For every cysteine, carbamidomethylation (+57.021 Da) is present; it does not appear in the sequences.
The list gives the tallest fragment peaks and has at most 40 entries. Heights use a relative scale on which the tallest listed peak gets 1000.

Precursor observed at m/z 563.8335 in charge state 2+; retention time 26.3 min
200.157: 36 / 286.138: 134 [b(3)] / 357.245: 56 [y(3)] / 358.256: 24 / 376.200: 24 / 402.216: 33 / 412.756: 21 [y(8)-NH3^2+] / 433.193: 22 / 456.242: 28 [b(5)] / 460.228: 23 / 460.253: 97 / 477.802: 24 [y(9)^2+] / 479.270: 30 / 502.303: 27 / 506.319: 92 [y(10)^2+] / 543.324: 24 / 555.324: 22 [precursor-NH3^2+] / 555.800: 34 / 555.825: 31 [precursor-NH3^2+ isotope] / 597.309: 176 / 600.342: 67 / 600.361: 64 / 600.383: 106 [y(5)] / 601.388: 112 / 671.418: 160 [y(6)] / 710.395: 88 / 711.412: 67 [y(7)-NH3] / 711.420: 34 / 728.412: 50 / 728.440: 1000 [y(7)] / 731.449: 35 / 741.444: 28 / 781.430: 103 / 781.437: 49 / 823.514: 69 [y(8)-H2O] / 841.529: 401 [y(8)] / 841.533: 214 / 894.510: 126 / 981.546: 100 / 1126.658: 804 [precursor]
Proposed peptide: DGLLGASRPLK
Confidence: tentative, 50%
Next best: DGLLGASRPIK [tentative, 50%]
Leucine and isoleucine cannot be told apart here.
Observed mass: 1125.652 Da

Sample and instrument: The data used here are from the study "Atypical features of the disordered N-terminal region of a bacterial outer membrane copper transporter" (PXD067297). The sample analysed here came from Caulobacter vibrioides NA1000. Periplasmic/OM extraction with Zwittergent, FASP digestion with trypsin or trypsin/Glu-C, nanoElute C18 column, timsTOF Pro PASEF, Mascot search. Sample conditions: strain: NA1000; medium: PYE. Proteolysis was carried out with trypsin. Source instrument: timsTOF Pro.